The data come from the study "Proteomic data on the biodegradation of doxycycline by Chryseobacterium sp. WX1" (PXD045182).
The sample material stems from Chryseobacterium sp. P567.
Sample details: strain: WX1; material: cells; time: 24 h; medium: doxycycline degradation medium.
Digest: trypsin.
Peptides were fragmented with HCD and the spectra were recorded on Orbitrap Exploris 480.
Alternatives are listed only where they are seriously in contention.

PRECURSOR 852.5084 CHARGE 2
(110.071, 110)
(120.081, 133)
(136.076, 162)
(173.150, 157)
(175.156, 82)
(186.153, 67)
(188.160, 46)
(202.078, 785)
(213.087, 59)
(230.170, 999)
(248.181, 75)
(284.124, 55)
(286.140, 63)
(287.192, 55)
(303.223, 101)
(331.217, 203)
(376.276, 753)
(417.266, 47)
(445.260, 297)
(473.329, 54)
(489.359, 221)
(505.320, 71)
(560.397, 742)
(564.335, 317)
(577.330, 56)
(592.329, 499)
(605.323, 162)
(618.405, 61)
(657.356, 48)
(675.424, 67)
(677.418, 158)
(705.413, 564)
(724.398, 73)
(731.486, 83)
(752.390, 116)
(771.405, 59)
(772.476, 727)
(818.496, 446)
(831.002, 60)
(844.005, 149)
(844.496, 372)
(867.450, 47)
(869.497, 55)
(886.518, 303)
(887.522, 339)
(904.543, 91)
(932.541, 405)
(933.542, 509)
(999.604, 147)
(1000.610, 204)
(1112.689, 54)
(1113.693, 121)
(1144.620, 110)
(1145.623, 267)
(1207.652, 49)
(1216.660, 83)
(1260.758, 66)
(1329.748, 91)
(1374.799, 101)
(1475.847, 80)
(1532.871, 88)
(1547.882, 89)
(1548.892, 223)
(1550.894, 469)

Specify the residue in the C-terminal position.
K, lysine.

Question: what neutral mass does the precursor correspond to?
Neutral mass = 2 × (m/z − 1.00728) = 1703.002 Da.

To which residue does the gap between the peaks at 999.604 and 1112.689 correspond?
The two peaks differ by 113.085; this matches leucine or isoleucine (L/I), residue mass 113.084.

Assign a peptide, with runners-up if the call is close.
[TMT6plex]-TNFLLNPDALK[TMT6plex] [99%]

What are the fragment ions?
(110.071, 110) n/a
(120.081, 133) Imm-F
(136.076, 162) n/a
(173.150, 157) n/a
(175.156, 82) n/a
(186.153, 67) n/a
(188.160, 46) n/a
(202.078, 785) n/a
(213.087, 59) internal PD
(230.170, 999) cleaved tag
(248.181, 75) n/a
(284.124, 55) internal PDA
(286.140, 63) n/a
(287.192, 55) n/a
(303.223, 101) a1
(331.217, 203) b1
(376.276, 753) y1
(417.266, 47) a2
(445.260, 297) b2
(473.329, 54) n/a
(489.359, 221) y2
(505.320, 71) n/a
(560.397, 742) y3
(564.335, 317) a3
(577.330, 56) n/a
(592.329, 499) b3
(605.323, 162) n/a
(618.405, 61) n/a
(657.356, 48) n/a
(675.424, 67) y4
(677.418, 158) a4
(705.413, 564) b4
(724.398, 73) n/a
(731.486, 83) n/a
(752.390, 116) n/a
(771.405, 59) n/a
(772.476, 727) y5
(818.496, 446) b5
(831.002, 60) n/a
(844.005, 149) n/a
(844.496, 372) n/a
(867.450, 47) n/a
(869.497, 55) y6-17
(886.518, 303) y6
(887.522, 339) y6+i
(904.543, 91) a6
(932.541, 405) b6
(933.542, 509) n/a
(999.604, 147) y7
(1000.610, 204) n/a
(1112.689, 54) y8
(1113.693, 121) n/a
(1144.620, 110) b8
(1145.623, 267) n/a
(1207.652, 49) n/a
(1216.660, 83) n/a
(1260.758, 66) n/a
(1329.748, 91) n/a
(1374.799, 101) n/a
(1475.847, 80) n/a
(1532.871, 88) n/a
(1547.882, 89) n/a
(1548.892, 223) n/a
(1550.894, 469) n/a

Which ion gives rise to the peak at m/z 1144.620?
The ion observed at m/z 1144.620 is b8. It represents the first 8 residues (TNFLLNPD), charge 1+.

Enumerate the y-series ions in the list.
y1, y2, y3, y4, y5, y6, y7 and y8.

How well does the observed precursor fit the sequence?
The calculated m/z is 852.5085, so the error is -0.1 ppm.